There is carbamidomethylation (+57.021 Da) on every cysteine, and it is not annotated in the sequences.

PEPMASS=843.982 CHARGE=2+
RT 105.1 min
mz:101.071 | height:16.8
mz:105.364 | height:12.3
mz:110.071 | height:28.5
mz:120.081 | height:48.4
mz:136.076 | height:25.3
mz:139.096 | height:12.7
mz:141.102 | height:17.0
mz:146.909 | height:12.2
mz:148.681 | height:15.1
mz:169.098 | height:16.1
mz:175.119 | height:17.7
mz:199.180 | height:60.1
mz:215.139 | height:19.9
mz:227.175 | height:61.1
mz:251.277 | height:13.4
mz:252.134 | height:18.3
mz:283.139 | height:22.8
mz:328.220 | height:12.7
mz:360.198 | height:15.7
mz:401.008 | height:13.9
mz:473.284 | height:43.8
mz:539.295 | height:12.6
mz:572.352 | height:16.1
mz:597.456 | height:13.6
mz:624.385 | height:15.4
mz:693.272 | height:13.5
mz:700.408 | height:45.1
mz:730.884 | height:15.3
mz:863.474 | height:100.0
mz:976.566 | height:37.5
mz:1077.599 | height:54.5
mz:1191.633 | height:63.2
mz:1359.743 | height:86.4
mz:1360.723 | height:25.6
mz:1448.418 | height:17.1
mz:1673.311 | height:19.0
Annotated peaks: 175.119 = y1, 360.198 = y3, 473.284 = y4, 572.352 = y5, 700.408 = y6, 863.474 = y7, 976.566 = y8, 1077.599 = y9, 1191.633 = y10, 1359.743 = y12, 730.884 = y13^2, 227.175 = b2, 328.220 = b3, 199.180 = a2, 141.102 = int. PA-CO, 169.098 = int. PA, 215.139 = int. LT, 283.139 = int. PAN, 101.071 = Q immonium, 136.076 = Y immonium
Candidates:
#1 ILTPANTLYQVIANR - 0.99
Elemental formula: C76H127N21O22; Protein: Neuronal cell adhesion molecule (NRCAM, Q92823); Residues: 456-470; Measured neutral mass: 1685.949 Da; Residues the ladder does not order: P4-A5, A13-N14

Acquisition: The sample material stems from Homo sapiens. Label-free quantitative proteomics of cerebrospinal fluid from patients with neuronopathic (type 3) Gaucher disease compared with age-matched controls, to find markers of brain pathology. Each subject's CSF was injected in technical triplicate. Recorded for this sample: material: cerebrospinal fluid; method: label-free nanoLC-MS/MS, Q Exactive DDA Top12. Ion dissociation was performed by HCD.